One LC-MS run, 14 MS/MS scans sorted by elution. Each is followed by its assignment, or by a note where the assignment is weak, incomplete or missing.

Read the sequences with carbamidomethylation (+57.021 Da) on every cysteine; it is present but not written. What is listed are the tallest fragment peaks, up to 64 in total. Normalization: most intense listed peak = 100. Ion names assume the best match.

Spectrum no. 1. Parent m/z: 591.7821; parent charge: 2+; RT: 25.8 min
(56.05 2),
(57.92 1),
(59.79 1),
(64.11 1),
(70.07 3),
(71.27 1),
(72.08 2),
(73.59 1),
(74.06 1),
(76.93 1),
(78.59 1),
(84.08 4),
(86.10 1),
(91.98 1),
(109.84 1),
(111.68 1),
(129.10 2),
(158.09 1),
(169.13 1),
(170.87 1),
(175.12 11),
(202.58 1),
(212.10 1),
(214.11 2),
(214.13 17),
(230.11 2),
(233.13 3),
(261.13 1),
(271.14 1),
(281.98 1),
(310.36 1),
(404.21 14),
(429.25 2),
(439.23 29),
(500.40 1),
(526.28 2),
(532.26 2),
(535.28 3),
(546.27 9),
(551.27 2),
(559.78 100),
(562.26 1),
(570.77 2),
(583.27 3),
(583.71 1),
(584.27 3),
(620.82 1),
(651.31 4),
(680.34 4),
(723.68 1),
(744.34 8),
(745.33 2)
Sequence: unidentified

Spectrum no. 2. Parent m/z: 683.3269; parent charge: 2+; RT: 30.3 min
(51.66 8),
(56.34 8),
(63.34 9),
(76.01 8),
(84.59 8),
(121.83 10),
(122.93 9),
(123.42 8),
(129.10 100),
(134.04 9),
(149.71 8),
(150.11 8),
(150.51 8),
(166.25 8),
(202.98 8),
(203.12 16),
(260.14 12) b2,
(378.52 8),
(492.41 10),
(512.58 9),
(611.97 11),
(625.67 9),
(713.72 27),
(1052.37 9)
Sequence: KMMDEGEKELR (confidence 50%)

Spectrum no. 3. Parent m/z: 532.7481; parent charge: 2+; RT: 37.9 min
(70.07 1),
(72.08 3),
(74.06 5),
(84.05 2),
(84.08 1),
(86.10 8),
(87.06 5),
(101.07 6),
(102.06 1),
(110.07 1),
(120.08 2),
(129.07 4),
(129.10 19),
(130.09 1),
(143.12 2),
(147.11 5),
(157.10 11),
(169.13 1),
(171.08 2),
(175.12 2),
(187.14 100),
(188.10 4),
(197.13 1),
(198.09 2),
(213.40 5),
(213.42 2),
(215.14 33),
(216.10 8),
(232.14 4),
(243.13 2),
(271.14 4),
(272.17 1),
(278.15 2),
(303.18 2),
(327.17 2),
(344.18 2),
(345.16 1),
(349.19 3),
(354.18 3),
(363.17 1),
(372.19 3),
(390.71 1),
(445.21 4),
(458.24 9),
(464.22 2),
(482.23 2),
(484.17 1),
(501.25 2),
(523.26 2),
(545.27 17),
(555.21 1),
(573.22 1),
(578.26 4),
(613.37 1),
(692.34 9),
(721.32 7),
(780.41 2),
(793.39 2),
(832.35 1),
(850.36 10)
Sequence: no peptide assigned

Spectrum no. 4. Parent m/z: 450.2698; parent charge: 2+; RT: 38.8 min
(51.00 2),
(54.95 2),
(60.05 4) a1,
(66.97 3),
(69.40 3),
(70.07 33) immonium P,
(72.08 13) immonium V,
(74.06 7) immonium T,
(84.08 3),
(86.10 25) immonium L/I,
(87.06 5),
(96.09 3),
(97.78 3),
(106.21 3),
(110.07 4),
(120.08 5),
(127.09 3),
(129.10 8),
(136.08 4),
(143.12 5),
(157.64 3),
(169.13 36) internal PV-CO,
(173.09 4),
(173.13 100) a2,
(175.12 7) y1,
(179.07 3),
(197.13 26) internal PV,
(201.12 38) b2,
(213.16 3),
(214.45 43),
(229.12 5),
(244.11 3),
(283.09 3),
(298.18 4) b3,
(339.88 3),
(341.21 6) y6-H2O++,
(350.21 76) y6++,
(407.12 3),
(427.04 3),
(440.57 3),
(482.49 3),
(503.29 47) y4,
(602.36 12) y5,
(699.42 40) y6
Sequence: SIPVTVQR (confidence 45%)

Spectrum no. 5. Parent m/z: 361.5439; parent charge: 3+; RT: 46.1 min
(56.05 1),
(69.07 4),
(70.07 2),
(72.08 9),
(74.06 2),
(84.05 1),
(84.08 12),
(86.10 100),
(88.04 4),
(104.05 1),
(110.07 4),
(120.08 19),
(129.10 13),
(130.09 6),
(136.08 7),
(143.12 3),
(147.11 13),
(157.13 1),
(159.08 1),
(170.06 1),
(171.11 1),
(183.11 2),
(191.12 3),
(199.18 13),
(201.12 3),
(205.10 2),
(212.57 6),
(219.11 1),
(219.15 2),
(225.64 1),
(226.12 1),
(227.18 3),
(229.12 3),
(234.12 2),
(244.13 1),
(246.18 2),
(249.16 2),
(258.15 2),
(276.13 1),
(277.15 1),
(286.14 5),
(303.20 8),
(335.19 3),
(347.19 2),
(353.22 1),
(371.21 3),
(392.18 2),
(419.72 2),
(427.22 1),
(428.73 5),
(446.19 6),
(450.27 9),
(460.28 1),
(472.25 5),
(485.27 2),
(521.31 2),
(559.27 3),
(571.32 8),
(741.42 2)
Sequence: no confident match

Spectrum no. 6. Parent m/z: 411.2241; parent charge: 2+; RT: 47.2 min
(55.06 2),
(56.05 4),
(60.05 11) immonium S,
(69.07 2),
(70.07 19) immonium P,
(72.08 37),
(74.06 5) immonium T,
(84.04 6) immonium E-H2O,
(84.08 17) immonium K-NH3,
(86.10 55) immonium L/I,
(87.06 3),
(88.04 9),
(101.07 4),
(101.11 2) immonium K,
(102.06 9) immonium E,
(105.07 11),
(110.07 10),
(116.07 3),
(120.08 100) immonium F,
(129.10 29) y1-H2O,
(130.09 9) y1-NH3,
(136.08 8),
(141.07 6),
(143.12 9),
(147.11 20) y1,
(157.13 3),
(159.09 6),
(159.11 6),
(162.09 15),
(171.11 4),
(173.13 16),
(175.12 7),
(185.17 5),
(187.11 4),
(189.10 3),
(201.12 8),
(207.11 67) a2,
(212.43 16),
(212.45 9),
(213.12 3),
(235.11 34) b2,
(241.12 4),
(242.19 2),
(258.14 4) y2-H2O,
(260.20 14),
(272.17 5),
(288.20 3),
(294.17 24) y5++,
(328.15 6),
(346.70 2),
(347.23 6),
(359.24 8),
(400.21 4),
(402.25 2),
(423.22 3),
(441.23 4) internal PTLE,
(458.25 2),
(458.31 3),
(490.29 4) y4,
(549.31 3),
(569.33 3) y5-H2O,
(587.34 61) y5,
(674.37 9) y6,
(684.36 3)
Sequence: FSPTLEK (confidence 60%)

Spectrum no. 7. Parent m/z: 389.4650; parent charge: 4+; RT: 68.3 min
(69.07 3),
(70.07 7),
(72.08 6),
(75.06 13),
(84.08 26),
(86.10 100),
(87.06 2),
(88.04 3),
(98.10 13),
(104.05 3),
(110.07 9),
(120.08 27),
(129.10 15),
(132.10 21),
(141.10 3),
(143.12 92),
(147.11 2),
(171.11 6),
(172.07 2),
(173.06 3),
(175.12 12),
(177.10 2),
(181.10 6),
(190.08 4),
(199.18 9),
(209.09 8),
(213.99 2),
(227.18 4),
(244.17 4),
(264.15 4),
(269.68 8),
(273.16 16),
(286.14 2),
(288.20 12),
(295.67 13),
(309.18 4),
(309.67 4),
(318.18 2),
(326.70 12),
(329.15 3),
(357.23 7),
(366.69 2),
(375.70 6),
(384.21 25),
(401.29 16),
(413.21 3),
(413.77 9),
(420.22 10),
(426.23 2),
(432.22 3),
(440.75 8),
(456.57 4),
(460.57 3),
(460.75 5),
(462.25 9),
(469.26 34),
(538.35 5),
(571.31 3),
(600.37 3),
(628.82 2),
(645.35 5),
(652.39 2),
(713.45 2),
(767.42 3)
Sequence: none found

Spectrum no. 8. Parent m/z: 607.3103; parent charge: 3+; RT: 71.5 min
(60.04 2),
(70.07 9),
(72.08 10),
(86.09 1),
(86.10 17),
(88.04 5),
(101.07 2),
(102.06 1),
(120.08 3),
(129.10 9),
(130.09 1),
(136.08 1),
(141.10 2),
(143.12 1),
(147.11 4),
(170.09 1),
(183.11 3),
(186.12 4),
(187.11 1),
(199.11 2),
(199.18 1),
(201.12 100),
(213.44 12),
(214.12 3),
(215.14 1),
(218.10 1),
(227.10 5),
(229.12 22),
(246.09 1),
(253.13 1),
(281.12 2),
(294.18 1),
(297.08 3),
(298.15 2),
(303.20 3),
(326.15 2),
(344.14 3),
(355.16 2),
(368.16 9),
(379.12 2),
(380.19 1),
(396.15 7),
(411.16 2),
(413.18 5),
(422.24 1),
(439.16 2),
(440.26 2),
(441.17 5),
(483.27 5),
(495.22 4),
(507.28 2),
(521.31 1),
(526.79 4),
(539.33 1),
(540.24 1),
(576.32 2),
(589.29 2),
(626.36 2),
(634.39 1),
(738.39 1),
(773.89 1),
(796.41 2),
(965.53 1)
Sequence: not identified

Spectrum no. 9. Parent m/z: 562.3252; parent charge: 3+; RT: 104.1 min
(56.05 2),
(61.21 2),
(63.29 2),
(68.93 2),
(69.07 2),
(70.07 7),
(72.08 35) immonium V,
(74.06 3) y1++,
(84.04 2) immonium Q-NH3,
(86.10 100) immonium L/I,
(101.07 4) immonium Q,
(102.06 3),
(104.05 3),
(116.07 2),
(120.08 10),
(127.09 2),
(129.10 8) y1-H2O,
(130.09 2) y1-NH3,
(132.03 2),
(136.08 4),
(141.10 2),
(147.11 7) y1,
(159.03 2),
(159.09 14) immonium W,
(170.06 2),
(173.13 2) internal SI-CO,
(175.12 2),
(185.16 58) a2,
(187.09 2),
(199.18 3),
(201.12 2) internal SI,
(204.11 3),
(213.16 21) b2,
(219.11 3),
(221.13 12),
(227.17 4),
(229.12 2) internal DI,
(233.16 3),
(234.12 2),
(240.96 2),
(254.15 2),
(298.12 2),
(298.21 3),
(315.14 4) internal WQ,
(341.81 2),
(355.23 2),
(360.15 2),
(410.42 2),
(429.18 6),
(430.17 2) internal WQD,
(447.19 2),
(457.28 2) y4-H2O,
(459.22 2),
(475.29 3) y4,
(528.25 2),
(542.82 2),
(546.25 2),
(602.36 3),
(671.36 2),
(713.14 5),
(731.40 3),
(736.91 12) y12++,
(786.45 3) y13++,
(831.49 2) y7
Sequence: IVWQDIVKIDQSIK (confidence 50%)

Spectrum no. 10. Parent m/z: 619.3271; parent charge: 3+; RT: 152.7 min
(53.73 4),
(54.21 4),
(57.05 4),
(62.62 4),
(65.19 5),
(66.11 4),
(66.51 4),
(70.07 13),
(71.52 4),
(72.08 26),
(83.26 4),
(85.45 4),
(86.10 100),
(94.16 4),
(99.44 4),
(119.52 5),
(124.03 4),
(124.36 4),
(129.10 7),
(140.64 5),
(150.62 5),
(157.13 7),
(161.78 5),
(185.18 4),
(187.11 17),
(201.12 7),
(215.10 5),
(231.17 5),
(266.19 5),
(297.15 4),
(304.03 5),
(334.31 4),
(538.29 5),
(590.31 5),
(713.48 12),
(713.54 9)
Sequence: unknown

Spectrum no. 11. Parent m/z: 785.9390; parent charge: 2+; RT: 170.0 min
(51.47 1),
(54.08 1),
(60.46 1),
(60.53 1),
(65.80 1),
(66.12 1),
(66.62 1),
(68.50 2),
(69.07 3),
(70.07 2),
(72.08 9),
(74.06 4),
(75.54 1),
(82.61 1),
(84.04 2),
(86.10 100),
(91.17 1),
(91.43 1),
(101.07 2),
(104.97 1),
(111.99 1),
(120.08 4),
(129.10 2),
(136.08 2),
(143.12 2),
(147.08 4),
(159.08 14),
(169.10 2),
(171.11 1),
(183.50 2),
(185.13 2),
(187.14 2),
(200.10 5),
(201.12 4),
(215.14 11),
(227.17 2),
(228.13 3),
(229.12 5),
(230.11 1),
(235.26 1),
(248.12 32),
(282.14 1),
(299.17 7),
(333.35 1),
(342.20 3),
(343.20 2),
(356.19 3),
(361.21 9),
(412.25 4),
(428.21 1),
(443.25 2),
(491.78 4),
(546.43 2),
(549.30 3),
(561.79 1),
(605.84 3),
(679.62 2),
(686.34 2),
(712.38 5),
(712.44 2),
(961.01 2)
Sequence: unidentified

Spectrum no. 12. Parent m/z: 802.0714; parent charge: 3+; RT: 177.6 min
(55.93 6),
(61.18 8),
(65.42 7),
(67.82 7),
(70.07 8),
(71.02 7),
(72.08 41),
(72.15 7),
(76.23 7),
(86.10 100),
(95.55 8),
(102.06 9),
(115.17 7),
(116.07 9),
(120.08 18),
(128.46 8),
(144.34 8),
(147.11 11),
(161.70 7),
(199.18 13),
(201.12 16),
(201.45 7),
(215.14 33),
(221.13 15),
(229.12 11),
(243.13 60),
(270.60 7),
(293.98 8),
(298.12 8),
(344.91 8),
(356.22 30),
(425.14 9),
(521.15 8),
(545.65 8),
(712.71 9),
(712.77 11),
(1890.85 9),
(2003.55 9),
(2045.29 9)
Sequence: unknown

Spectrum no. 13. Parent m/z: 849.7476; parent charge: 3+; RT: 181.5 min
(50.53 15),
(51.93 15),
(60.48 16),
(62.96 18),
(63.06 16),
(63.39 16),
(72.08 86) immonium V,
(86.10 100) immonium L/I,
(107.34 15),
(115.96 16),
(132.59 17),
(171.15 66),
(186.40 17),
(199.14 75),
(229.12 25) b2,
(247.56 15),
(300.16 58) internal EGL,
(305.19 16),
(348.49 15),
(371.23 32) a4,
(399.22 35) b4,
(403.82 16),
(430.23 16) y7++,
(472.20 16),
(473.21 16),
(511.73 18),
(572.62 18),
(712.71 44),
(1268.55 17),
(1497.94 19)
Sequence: VEGLCARYGPDMPEILHDVTFK (confidence 60%)

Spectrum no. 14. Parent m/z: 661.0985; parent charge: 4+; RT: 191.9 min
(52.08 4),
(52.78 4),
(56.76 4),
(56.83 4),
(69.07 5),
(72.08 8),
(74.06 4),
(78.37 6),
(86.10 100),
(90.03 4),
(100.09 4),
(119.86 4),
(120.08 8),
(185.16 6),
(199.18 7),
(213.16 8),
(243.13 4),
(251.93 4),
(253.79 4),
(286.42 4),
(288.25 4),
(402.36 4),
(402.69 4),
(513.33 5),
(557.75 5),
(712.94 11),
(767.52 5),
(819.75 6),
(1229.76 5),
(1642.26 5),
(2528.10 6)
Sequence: not identified

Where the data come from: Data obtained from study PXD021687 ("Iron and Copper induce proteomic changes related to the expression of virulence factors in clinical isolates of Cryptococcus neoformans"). The biological material was derived from Cryptococcus neoformans VNI. Recorded for this sample: strain: clinical isolate 2807 (VNI); material: cytoplasmic protein extract of yeast cells; medium: minimal medium. Peptides were generated by digestion with trypsin. Instrument used: Q Exactive HF.